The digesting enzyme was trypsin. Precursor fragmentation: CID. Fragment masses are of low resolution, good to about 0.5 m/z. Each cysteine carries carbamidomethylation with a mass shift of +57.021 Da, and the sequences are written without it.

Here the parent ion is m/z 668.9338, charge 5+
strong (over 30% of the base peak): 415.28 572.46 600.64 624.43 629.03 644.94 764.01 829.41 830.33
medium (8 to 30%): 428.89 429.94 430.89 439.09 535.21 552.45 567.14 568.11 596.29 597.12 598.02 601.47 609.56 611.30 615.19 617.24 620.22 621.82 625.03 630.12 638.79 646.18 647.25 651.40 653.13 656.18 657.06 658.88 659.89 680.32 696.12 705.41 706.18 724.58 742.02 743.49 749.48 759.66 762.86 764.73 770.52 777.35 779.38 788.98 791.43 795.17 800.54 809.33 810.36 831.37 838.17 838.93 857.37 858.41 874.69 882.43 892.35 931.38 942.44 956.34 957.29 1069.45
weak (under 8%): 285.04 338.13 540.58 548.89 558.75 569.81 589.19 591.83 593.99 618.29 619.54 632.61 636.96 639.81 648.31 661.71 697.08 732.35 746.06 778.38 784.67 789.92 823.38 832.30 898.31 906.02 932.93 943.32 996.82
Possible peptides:
1. CQGGNNAGHTVVVDGKEYDFHLLPSGIINTK: probable
Modified residues: only the fixed ones | Precursor mass error: +0.6 ppm | Cleavages seen: 4 of 30 | Precursor neutral mass: 3339.633 Da | Residues whose order the peaks leave open: C1-V11, V12-D14, G15-L23, S25-K31
Marked peaks:
y8++: 415.28
b11++: 548.89
y17+++: 644.94
b14++: 705.41
y7: 732.35
y8: 829.41
y8 isotope: 830.33
y9 or y26+++: 942.44